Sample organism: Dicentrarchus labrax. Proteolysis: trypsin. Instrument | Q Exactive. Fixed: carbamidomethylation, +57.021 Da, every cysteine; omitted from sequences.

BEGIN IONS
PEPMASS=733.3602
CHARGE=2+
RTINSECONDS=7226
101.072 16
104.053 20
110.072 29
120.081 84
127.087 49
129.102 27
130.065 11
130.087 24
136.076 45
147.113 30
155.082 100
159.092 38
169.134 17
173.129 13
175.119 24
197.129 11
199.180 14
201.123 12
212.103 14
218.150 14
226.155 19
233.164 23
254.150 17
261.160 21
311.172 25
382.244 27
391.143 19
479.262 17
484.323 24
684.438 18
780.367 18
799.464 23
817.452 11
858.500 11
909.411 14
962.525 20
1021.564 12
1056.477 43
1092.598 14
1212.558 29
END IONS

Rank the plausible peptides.
GPVGVFEWDNFAK (99%)

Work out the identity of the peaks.
147.11  y1
218.15  y2
479.26  y4
780.37  y6
909.41  y7
1056.48  y8
1212.56  y10
155.08  b2
254.15  b3
311.17  b4
129.10  y1-H2O
130.09  y1-NH3
201.12  y2-NH3
127.09  a2
226.16  a3
169.13  internal-PV-CO
197.13  internal-PV
120.08  imm F
159.09  imm W

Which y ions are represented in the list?
y1, y2, y4, y6, y7, y8 and y10.